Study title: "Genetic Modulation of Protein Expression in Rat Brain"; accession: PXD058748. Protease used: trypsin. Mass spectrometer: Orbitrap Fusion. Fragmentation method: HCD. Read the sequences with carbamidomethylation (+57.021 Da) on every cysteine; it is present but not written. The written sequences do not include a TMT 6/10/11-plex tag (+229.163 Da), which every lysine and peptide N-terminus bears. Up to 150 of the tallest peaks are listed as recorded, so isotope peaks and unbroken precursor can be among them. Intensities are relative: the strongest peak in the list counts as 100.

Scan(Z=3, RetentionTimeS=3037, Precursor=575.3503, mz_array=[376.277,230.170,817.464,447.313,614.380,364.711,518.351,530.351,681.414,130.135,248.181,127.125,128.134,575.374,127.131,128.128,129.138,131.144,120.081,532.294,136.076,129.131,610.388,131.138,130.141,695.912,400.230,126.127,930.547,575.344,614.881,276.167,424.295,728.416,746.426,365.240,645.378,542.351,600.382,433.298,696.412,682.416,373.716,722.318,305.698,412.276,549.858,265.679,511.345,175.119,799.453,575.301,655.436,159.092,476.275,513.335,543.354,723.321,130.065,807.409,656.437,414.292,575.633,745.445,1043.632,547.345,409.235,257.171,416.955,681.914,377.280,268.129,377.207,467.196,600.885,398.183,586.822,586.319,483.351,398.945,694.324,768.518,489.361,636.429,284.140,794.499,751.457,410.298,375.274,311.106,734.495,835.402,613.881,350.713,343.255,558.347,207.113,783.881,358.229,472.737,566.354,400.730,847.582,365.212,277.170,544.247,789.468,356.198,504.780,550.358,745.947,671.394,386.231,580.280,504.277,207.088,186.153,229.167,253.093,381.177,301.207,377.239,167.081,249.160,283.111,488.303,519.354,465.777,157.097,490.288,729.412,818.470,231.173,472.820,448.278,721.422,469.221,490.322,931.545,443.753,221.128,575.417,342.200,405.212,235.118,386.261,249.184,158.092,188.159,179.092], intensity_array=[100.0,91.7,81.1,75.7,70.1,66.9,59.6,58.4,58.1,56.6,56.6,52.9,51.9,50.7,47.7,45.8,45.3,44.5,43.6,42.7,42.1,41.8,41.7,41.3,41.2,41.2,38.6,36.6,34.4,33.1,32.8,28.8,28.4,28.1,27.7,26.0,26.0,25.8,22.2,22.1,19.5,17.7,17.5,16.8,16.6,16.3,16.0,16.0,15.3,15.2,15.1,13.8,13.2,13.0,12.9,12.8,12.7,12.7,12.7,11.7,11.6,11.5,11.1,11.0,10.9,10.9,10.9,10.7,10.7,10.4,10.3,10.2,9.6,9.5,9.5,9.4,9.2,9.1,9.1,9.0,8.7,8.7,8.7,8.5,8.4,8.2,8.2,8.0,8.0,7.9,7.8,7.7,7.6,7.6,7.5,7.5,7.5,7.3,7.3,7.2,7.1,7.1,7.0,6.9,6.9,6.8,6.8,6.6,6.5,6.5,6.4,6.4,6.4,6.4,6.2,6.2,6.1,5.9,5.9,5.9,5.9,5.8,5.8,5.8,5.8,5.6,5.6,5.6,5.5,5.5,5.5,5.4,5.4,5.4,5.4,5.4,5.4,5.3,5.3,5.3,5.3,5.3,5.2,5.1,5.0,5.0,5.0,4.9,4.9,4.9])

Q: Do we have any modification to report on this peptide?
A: No modification to report.

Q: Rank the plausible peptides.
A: SSQLTALLYAAK
Conf.: 99%
Runners-up: -

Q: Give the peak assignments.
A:
- 376.277: y1
- 447.313: y2
- 518.351: y3
- 681.414: y4
- 794.499: y5
- 532.294: b3
- 645.378: b4
- 746.426: b5
- 817.464: b6
- 930.547: b7
- 1043.632: b8
- 695.912: y11-NH3(2+)
- 728.416: b5-H2O
- 799.453: b6-H2O
- 789.468: a6
- 136.076: immonium Y
- 230.170: tag ion
- 126.127: reporter ion
- 127.125: reporter ion
- 127.131: reporter ion
- 128.128: reporter ion
- 128.134: reporter ion
- 129.131: reporter ion
- 129.138: reporter ion
- 130.135: reporter ion
- 130.141: reporter ion
- 131.138: reporter ion
- 131.144: reporter ion
- 231.173: tag ion 13C
- 377.280: y1 13C
- 519.354: y3 13C
- 682.416: y4 13C
- 696.412: y11-NH3(2+) 13C
- 818.470: b6 13C
- 931.545: b7 13C

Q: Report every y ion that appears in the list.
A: y1, y2, y3, y4 and y5.